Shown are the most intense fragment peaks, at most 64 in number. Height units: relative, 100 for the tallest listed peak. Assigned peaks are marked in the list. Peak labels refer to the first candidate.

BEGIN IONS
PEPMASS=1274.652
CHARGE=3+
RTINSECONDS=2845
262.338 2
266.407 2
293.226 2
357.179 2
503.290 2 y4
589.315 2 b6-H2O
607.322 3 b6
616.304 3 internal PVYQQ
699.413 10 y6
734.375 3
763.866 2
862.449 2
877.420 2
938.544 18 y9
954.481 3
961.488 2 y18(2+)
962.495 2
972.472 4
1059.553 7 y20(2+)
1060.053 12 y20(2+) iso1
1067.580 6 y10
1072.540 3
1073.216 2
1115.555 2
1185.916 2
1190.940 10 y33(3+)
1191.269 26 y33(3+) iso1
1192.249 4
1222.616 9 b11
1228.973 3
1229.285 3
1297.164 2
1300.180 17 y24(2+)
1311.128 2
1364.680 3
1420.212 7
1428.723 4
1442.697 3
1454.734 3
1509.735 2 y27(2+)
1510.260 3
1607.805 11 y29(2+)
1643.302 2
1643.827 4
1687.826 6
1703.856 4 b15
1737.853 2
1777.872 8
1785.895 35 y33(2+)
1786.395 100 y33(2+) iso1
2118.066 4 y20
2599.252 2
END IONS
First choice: HIPTSAPVYQQPQQQPVAQSYGGYKEPAAPVSIQR with an M+1 precursor 0.75
Measured neutral mass: 3820.934 Da (M+1 peak)

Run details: Taxon: Homo sapiens. The sample: strain: HCA2-hTert; material: primary fibroblasts; genotype: ATG5 knockout; treatment: heavy SILAC labeling (13C6 Arg, 13C6 Lys); time: 4 days of labeling; medium: SILAC MEM with 15% dialyzed FBS; setting: confluent quiescent culture; fraction: 6. Fragmentation mode: HCD.